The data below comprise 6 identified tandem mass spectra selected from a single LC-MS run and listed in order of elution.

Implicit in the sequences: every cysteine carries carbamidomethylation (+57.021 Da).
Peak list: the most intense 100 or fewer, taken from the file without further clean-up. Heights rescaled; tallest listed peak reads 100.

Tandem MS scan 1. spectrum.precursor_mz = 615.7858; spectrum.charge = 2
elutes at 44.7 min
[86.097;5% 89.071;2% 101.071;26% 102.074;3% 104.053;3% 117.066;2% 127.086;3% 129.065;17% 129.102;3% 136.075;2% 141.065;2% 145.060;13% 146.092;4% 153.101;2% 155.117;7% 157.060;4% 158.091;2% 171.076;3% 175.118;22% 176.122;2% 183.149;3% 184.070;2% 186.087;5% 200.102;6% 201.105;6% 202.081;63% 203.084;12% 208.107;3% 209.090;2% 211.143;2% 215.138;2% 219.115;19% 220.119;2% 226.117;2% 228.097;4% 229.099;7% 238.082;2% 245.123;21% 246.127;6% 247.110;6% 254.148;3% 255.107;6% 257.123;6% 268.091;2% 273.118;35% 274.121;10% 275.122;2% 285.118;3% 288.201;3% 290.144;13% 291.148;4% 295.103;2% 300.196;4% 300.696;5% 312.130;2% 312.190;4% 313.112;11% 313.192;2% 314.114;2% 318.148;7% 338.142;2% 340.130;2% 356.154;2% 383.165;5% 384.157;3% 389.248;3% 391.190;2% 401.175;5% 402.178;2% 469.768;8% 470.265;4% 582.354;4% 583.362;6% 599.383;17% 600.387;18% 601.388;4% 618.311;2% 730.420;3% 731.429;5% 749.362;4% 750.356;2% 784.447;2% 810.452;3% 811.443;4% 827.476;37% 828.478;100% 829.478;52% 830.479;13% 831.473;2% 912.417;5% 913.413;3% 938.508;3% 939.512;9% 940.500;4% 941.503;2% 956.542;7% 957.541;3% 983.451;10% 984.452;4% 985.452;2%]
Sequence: M(+15.99)VAYMNITDR picked at isotope +1 (prob. 99%)
Elemental formula: C51H84N14O17S2
Protein: Aconitate hydratase A (acnA, A0A0K2G845)
Fragment matches: 175.118 y1 | 290.144 y2 | 391.190 y3 | 618.311 y5 | 749.362 y6 | 912.417 y7 | 983.451 y8 | 247.110 b2 | 318.148 b3 | 158.091 y1-NH3 | 273.118 y2-NH3 | 229.099 b2-H2O | 254.148 b3-CH4SO | 219.115 a2 | 86.097 Imm-L/I | 104.053 Imm-M | 136.075 Imm-Y | 176.122 y1 isotope | 220.119 a2 isotope | 274.121 y2-NH3 isotope | 275.122 y2-NH3 2nd isotope | 291.148 y2 isotope | 913.413 y7 isotope | 984.452 y8 isotope | 985.452 y8 2nd isotope

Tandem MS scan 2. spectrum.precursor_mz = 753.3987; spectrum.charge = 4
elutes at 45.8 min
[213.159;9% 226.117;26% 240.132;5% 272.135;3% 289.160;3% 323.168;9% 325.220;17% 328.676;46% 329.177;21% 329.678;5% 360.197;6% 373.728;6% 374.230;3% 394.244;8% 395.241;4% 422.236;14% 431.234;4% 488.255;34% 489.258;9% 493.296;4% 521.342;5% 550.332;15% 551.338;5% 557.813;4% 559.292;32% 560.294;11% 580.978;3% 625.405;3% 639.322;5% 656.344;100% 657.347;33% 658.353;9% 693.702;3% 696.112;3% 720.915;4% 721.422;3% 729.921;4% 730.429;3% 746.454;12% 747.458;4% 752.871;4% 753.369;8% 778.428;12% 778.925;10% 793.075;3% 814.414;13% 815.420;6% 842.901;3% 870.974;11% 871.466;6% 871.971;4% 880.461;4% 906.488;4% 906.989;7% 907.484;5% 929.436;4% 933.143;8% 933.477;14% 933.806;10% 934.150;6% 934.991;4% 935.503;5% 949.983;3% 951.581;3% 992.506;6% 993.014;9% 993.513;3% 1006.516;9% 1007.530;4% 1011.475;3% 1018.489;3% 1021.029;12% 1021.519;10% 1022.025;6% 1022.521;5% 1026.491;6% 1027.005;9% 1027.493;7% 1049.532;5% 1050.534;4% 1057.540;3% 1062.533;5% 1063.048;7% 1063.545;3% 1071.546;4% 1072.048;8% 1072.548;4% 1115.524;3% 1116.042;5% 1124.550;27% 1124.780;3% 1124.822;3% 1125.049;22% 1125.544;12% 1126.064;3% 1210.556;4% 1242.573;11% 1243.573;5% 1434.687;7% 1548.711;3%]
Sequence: LVPGAPVKPVPAAEAVRN(+0.98)GQAGDGTPAGAANR picked at isotope +1 (prob. 90%)
Elemental formula: C129H213N41O42
Protein: RND efflux system, membrane fusion protein (NITMOv2_0024, A0A0K2G6A9)
Fragment matches: 289.160 y2 | 360.197 y3 | 431.234 y4 | 488.255 y5 | 559.292 y6 | 656.344 y7 | 328.676 y7 2+ | 814.414 y9 | 929.436 y10 | 1242.573 y14 | 1026.491 y22 2+ | 1124.550 y24 2+ | 933.143 y30 3+ | 213.159 b2 | 272.135 y2-NH3 | 639.322 y7-NH3 | 1116.042 y24-NH3 2+ | 226.117 PGA internal | 240.132 PAA internal | 323.168 PGAP internal | 325.220 PVK internal | 422.236 PGAPV internal | 521.342 PVKPV internal | 550.332 PGAPVK internal | 329.177 y7 2+ isotope | 329.678 y7 2+ 2nd isotope | 489.258 y5 isotope | 551.338 PGAPVK internal isotope | 560.294 y6 isotope | 657.347 y7 isotope | 658.353 y7 2nd isotope | 815.420 y9 isotope | 933.477 y30 3+ isotope | 933.806 y30 3+ 2nd isotope | 1125.049 y24 2+ isotope | 1125.544 y24 2+ 2nd isotope | 1243.573 y14 isotope

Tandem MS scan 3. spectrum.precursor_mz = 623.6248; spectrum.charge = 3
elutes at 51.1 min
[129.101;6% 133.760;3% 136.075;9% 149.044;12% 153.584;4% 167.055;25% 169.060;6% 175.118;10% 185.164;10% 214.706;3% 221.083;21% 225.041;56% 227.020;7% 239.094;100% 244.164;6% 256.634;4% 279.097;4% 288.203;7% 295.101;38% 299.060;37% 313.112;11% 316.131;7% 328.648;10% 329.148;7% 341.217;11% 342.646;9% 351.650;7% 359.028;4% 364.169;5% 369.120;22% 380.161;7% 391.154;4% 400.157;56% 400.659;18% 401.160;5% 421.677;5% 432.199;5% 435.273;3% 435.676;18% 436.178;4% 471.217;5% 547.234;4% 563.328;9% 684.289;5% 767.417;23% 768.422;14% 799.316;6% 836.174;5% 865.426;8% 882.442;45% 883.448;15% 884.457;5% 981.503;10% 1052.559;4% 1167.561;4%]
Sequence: EGPGHSHDAVN(+0.98)GFQFLR (prob. 99%)
Elemental formula: C82H117N25O26
Protein: S-transferase (yqjG, A0A0K2GH94)
Fragment matches: 175.118 y1 | 288.203 y2 | 435.273 y3 | 563.328 y4 | 767.417 y6 | 882.442 y7 | 981.503 y8 | 1052.559 y9 | 1167.561 y10 | 351.650 b7 2+ | 865.426 y7-NH3 | 169.060 b2-H2O | 684.289 b7-H2O | 342.646 b7-H2O 2+ | 799.316 b8-H2O | 400.157 b8-H2O 2+ | 435.676 b9-H2O 2+ | 400.659 b8-H2O 2+ isotope | 401.160 b8-H2O 2+ 2nd isotope | 436.178 b9-H2O 2+ isotope | 768.422 y6 isotope | 883.448 y7 isotope | 884.457 y7 2nd isotope

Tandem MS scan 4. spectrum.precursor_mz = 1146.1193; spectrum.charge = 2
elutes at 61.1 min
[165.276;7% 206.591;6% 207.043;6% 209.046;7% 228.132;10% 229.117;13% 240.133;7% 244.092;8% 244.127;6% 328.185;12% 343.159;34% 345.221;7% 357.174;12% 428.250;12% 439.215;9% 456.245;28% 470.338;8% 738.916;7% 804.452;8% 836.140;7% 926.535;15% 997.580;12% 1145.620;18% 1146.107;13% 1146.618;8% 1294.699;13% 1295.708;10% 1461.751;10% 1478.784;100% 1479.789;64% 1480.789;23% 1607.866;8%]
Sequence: VQDLVEKPSPAEAPSNLAVIGR picked at isotope +1 (prob. 90%)
Elemental formula: C100H168N28O33
Protein: UTP--glucose-1-phosphate uridylyltransferase (galU, A0A0K2GG59)
Fragment matches: 345.221 y3 | 926.535 y9 | 997.580 y10 | 1294.699 y13 | 1478.784 y15 | 228.132 b2 | 343.159 b3 | 456.245 b4 | 1461.751 b14 | 439.215 b4-NH3 | 428.250 a4 | 1145.620 precursor 2+ | 229.117 DL internal | 244.092 QD internal | 328.185 DLV internal | 357.174 QDL internal | 1295.708 y13 isotope | 1479.789 y15 isotope | 1480.789 y15 2nd isotope

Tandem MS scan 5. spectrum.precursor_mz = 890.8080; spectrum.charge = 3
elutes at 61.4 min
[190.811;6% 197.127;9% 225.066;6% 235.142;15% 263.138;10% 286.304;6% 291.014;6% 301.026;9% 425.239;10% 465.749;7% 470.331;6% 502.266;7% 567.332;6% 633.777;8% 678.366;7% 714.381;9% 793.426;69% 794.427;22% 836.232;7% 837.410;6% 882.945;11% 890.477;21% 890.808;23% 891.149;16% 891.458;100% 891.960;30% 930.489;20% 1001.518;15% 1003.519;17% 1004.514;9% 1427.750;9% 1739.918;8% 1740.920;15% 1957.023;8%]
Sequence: YVLVDREQPVLDAAVAHPELAAHR picked at isotope +1 (prob. 90%)
Elemental formula: C119H189N35O35
Protein: Uncharacterized protein (NITMOv2_4428, A0A0K2GIL4)
Fragment matches: 567.332 y5 | 793.426 y7 | 930.489 y8 | 465.749 y8 2+ | 1001.518 y9 | 263.138 b2 | 1003.519 b8 | 502.266 b8 2+ | 1427.750 b12 | 714.381 b12 2+ | 1739.918 b16 | 678.366 y6-H2O | 1957.023 b18-NH3 | 235.142 a2 | 890.477 precursor 3+ | 197.127 PV internal | 425.239 PVLD internal | 794.427 y7 isotope | 890.808 precursor 3+ isotope | 891.149 precursor 3+ 2nd isotope | 1004.514 b8 isotope | 1740.920 b16 isotope

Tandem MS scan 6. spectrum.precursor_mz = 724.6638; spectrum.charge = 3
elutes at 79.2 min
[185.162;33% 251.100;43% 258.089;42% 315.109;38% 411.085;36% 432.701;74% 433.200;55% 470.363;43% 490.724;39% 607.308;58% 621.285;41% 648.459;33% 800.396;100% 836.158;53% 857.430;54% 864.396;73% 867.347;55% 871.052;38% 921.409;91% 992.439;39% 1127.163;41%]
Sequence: IDDYSAMAIAGAAGPCIEM(+15.99)AK picked at isotope +1 (prob. 90%)
Elemental formula: C91H147N23O32S3
Protein: Proteasome subunit beta (prcB, A0A0K2GG69)
Fragment matches: 607.308 y5 | 864.396 y7 | 432.701 y7 2+ | 921.409 y8 | 992.439 y9 | 867.347 b8 | 800.396 y7-CH4SO | 315.109 GPC internal | 433.200 y7 2+ isotope

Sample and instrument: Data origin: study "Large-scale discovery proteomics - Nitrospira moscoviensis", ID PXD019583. This one is from Nitrospira moscoviensis. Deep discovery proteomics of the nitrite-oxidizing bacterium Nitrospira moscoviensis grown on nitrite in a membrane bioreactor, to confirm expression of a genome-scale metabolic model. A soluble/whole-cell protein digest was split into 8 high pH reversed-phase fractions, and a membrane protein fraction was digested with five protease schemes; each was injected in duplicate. Recorded for this sample: run type: fraction series; strain: M-1; genome: NZ_CP011801.1; material: cells; medium: NOB mineral salts medium with nitrite; setting: membrane bioreactor, steady state; extract: soluble protein fraction, high pH reversed-phase fractionated; fraction: high pH fraction 5. The peptides come from proteins digested with trypsin. Measurements were performed with Q Exactive as the instrument.